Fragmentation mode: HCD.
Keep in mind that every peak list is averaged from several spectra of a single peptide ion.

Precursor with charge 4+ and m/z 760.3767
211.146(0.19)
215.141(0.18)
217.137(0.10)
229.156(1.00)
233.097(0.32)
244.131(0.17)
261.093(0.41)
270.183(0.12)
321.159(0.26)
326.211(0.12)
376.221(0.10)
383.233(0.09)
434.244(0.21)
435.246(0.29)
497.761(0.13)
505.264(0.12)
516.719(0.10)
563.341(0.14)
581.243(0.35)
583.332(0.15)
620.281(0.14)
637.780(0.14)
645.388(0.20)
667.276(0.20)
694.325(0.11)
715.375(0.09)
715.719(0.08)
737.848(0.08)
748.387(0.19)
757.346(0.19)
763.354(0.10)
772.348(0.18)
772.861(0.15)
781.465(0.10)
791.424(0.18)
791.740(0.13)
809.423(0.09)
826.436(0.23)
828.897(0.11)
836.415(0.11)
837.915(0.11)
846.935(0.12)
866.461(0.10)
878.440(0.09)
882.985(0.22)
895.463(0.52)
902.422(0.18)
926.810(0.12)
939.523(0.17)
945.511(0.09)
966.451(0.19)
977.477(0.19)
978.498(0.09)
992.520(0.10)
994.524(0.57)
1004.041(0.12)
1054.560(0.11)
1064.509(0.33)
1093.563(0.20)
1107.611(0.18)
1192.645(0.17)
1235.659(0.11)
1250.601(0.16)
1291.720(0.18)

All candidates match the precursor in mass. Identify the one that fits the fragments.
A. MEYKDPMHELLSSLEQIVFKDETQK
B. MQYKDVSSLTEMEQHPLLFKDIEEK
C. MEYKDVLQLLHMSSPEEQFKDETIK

MEYKDPMHELLSSLEQIVFKDETQK, labeled A.

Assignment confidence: confident
Peak identities: 233.097 is a2+; 244.131 is y4-H2O++; 261.093 is b2+; 376.221 is y3+; 497.761 is y8++; 505.264 is y4+; 516.719 is b8++; 581.243 is b9++; 620.281 is y5+; 637.780 is b10++; 667.276 is b5+; 694.325 is b11++; 737.848 is b12++; 748.387 is y6+; 772.348 is b13-H2O++; 772.861 is b13-NH3++; 791.424 is y20+++; 826.436 is y14++; 828.897 is b14-H2O++; 837.915 is b14++; 878.440 is y7-NH3+; 882.985 is y15++; 895.463 is y7+; 902.422 is b15++; 926.810 is y23+++; 939.523 is y16++; 966.451 is b16++; 994.524 is y8+; 1004.041 is y17++; 1107.611 is y9+; 1235.659 is y10+